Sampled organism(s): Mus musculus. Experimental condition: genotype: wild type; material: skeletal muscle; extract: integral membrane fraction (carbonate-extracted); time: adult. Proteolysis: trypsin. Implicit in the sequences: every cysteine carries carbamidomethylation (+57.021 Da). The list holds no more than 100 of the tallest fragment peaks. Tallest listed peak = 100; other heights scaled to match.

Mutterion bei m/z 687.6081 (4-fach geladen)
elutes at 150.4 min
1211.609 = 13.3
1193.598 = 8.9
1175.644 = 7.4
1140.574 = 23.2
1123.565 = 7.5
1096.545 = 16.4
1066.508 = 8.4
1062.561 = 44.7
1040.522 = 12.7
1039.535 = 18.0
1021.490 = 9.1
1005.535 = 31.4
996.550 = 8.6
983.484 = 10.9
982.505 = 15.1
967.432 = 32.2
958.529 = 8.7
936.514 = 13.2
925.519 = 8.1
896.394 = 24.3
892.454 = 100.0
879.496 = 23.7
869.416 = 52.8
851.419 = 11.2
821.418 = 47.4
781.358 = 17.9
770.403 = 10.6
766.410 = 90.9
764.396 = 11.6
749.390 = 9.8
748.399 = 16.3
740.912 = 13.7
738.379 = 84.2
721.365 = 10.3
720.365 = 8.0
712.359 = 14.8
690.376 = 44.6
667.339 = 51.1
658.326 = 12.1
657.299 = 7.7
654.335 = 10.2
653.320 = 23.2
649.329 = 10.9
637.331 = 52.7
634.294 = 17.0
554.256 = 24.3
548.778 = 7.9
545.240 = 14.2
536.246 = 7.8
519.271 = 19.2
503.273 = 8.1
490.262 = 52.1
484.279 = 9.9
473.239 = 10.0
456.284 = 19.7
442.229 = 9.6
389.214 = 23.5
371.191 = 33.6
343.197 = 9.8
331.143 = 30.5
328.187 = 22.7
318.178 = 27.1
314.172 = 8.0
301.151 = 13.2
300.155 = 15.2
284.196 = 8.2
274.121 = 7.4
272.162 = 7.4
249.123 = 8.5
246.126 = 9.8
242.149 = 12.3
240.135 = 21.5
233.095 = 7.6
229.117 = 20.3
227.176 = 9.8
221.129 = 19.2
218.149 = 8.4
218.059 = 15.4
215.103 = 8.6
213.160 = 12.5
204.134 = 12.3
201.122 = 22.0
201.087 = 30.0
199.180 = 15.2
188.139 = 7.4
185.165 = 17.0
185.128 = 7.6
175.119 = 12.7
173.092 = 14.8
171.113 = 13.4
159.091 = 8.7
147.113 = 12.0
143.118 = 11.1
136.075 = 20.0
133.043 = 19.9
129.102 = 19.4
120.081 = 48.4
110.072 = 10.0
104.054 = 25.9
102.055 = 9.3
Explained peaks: {"104.054": "imm M", "110.072": "imm H", "120.081": "imm F", "129.102": "y1-H2O", "133.043": "imm C(cam)", "143.118": "int IG-CO", "147.113": "y1", "171.113": "int IG", "173.092": "int AT", "185.128": "int LA", "185.165": "int LV-CO", "201.122": "b2", "204.134": "y2", "213.160": "int LV", "215.103": "int VD", "218.059": "int GC", "221.129": "int TF-CO", "229.117": "int DL", "233.095": "int MT", "246.126": "int CL-CO", "249.123": "int TF", "272.162": "int TGL", "274.121": "int CL", "300.155": "int DLA", "301.151": "y3-NH3", "318.178": "y3", "328.187": "int DLV", "331.143": "int IGC", "343.197": "int LATG", "389.214": "y4", "473.239": "y5-NH3", "490.262": "y5", "536.246": "b5-H2O", "548.778": "b10++", "554.256": "b5", "637.331": "y6", "649.329": "b6-H2O", "654.335": "y13-NH3++", "667.339": "b6", "712.359": "b13++", "720.365": "y14++", "738.379": "y7", "748.399": "b7-H2O", "766.410": "b7", "851.419": "y8-H2O", "869.416": "y8", "879.496": "b8", "936.514": "b9", "982.505": "y9", "1005.535": "b19++", "1039.535": "y10", "1096.545": "b10", "1140.574": "y11", "1193.598": "y12-H2O", "1211.609": "y12"}
Assignment: ISHTDLVIGCLVDLATGLMTFTANGK
Match confidence: secure
Alternatives: nothing close
Modified residues: only the fixed ones | Calculated mass: 2746.4034 Da | Intensity explained: 59% | Bonds covered: 21 of 25 | Precursor neutral mass: 2746.403 Da | Order not shown by the fragments: I1-S2, H3-D5, L11-V12
Further peaks fit a co-eluting peptide: AEIGIAMGSGTAVAK, 2+, precursor 688.37. Ions: b2 201.087, y2 218.149, b3 314.172, b4 371.191, b5 484.279, y8 690.376, y9 821.418, y10 892.454, y12 1062.561, y13 1175.644